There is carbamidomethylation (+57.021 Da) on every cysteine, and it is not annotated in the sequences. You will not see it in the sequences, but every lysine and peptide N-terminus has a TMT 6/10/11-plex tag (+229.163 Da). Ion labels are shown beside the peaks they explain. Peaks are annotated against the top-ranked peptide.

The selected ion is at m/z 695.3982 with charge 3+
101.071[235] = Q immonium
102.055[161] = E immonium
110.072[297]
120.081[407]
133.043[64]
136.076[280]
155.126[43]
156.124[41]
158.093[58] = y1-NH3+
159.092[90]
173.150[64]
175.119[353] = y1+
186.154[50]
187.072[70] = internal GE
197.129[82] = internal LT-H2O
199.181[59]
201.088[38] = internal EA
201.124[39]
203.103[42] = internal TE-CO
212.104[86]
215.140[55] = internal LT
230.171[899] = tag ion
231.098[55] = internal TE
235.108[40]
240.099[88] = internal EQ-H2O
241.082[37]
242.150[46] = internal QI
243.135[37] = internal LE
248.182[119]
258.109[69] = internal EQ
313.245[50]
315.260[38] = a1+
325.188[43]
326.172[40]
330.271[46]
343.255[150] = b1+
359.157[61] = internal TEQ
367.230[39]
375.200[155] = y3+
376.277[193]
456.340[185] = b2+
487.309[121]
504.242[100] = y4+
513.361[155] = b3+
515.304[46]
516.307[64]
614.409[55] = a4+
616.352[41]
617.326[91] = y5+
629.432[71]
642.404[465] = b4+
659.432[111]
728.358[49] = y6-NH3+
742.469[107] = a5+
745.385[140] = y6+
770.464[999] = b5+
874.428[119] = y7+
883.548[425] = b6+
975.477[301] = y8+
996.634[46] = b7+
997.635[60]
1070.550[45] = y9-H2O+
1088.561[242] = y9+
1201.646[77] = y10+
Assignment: LLGEQIILTEQLEAER
ID confidence: very strong, 99%
Mods: only the fixed ones
Molecular formula: C89[13C]4H159N22[15N]O30
Calculated mass: 2083.1728 Da
Mass error: -0.0 ppm
Backbone bonds with an ion: 14 of 15
Protein: Protein PET117 homolog, mitochondrial (PET117, Q6UWS5)
Species: Homo sapiens
Precursor neutral mass: 2083.173 Da

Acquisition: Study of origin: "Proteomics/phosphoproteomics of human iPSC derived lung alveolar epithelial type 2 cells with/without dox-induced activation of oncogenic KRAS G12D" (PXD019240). Organism(s): Homo sapiens. Sample conditions: strain: iPSC line with NKX2-1 GFP and SFTPC tdTomato reporters; material: iPSC-derived alveolar epithelial type 2 cells; genotype: doxycycline-inducible KRAS G12D in AAVS1; extract: whole proteome; tmt mix: doxycycline vs vehicle. Peptides were generated by digestion with trypsin. Measurements were performed with Q Exactive HF-X as the instrument. These are deconvoluted peaks, so an ion of higher charge, the precursor included, can appear at its 1+ m/z.